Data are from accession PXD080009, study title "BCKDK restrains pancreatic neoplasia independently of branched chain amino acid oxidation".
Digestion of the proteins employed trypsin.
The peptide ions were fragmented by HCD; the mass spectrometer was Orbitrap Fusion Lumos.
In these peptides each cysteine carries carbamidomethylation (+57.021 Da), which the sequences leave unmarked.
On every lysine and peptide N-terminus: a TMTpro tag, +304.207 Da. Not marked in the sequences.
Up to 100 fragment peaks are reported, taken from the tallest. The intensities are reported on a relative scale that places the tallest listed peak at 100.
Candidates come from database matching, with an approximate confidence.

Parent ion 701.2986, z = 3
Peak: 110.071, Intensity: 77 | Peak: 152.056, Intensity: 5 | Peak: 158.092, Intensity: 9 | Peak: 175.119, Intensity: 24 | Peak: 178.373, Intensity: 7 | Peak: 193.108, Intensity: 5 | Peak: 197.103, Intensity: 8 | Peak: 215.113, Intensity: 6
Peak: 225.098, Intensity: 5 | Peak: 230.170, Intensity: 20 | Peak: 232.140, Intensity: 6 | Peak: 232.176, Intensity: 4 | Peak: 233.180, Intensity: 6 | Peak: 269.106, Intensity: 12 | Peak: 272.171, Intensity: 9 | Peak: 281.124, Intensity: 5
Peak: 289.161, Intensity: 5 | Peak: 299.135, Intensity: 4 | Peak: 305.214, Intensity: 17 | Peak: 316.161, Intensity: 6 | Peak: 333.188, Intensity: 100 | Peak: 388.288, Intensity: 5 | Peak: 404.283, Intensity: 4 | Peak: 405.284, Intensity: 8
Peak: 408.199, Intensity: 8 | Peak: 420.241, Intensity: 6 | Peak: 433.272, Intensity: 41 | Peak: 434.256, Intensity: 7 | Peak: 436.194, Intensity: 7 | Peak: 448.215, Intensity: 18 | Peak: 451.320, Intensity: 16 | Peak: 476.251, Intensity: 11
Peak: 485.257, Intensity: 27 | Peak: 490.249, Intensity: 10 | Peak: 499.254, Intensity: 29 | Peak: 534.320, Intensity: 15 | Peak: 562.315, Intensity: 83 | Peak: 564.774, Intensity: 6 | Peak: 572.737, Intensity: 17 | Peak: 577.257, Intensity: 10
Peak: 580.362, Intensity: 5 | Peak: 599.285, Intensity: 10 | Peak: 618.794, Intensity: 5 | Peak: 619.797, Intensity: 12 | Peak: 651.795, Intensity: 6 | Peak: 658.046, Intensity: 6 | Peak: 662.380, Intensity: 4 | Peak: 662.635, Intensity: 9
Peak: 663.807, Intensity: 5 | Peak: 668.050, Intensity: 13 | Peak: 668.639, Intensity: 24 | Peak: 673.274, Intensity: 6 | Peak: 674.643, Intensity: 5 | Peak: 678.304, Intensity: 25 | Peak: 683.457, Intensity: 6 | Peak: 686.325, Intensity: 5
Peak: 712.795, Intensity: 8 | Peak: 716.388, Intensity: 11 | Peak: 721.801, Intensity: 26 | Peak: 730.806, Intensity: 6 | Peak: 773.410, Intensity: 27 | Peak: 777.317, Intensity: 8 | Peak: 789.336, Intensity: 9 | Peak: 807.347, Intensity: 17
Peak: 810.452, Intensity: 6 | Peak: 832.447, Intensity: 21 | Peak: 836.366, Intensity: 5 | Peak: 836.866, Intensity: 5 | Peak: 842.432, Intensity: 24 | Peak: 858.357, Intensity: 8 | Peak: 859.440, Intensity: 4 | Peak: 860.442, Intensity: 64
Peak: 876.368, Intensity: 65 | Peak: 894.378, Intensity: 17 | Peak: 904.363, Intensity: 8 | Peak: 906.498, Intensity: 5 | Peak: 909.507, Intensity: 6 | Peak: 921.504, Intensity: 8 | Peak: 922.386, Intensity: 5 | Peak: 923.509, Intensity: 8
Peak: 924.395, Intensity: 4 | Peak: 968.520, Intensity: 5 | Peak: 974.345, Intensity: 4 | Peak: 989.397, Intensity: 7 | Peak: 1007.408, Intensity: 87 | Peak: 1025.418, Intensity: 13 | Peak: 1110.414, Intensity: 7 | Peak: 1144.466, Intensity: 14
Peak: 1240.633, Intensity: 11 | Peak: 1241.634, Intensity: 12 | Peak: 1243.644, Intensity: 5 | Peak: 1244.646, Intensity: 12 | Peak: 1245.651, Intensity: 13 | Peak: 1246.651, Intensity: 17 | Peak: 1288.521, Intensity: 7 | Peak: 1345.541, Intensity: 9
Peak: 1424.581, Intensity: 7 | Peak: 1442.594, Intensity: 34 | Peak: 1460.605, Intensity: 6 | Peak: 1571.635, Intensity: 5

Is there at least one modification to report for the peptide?
Yes; phosphorylation on S9.

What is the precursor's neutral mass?
2100.874 Da, found by subtracting 1.00728 from the m/z and multiplying the difference by 3.

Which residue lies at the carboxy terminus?
R, that is, arginine.

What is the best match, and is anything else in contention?
QEPGGSHMS(ph)ETEDTGR - 99%

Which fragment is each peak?
175.119 -> y1+ | 232.140 -> y2+ | 333.188 -> y3+ | 448.215 -> y4+ | 577.257 -> y5+ | 678.304 -> y6+ | 807.347 -> y7+ | 974.345 -> y8+ | 433.272 -> b1+ | 562.315 -> b2+ | 716.388 -> b4+ | 773.410 -> b5+ | 860.442 -> b6+ | 499.254 -> b7++ | 564.774 -> b8++ | 1424.581 -> b10+ | 712.795 -> b10++ | 158.092 -> y1-NH3+ | 215.113 -> y2-NH3+ | 316.161 -> y3-NH3+ | 789.336 -> y7-H2O+ | 876.368 -> y8-H3PO4+ | 1007.408 -> y9-H3PO4+ | 1144.466 -> y10-H3PO4+ | 572.737 -> y10-H3PO4++ | 1288.521 -> y12-H3PO4+ | 1345.541 -> y13-H3PO4+ | 673.274 -> y13-H3PO4++ | 1442.594 -> y14-H3PO4+ | 721.801 -> y14-H3PO4++ | 1571.635 -> y15-H3PO4+ | 842.432 -> b6-H2O+ | 490.249 -> b7-H2O++ | 599.285 -> b9-H3PO4++ | 663.807 -> b10-H3PO4++ | 836.366 -> b13-H3PO4++ | 534.320 -> a2+ | 832.447 -> a6+ | 668.639 -> precursor-H3PO4+++ | 197.103 -> int. SH-CO | 225.098 -> int. SH | 269.106 -> int. HM | 299.135 -> int. PGGS | 436.194 -> int. PGGSH | 110.071 -> immonium H | 305.214 -> whole tag | 836.866 -> b13-H3PO4++ isotope

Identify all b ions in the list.
b1, b2, b4, b5, b6, b7, b8 and b10.

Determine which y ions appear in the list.
y1, y2, y3, y4, y5, y6, y7 and y8.

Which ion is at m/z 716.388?
What appears at m/z 716.388 is b4+, namely the first 4 residues (QEPG), charge 1+.

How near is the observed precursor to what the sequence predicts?
Calculated m/z 701.2987 implies an error of -0.2 ppm.